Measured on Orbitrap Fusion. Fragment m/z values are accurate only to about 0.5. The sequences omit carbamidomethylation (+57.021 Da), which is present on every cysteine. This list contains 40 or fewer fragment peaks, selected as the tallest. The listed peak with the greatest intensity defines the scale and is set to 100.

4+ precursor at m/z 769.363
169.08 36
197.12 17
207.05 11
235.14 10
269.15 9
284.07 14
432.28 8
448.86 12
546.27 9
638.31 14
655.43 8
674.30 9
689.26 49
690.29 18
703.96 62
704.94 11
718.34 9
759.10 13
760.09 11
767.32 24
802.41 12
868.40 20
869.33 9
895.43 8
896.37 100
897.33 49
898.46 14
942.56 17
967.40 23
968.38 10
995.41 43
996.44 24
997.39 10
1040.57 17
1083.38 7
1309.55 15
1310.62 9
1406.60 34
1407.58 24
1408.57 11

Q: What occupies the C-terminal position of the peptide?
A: Lysine (K)

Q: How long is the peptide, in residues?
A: A total of 27 residues.

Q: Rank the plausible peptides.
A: SR(+10.01)PSEAEEVPVSFDQPPEGSHLPCYNK(+8.01) - 99%

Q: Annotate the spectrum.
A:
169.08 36 ?
197.12 17 ?
207.05 11 ?
235.14 10 ?
269.15 9 y2
284.07 14 b5^2
432.28 8 y3
448.86 12 b8^2
546.27 9 ?
638.31 14 b6
655.43 8 y11^2
674.30 9 ?
689.26 49 y5
690.29 18 y5 M+1
703.96 62 y12^2
704.94 11 ?
718.34 9 ?
759.10 13 ?
760.09 11 ?
767.32 24 b7
802.41 12 y6
868.40 20 a8
869.33 9 ?
895.43 8 ?
896.37 100 b8
897.33 49 b8 M+1
898.46 14 ?
942.56 17 y16^2
967.40 23 a9
968.38 10 ?
995.41 43 b9
996.44 24 ?
997.39 10 ?
1040.57 17 y18^2
1083.38 7 y9
1309.55 15 y11
1310.62 9 y11 M+1
1406.60 34 y12
1407.58 24 y12 M+1
1408.57 11 ?

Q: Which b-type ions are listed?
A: b5, b6, b7, b8 and b9.

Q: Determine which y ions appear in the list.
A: y2, y3, y5, y6, y9, y11, y12, y16 and y18.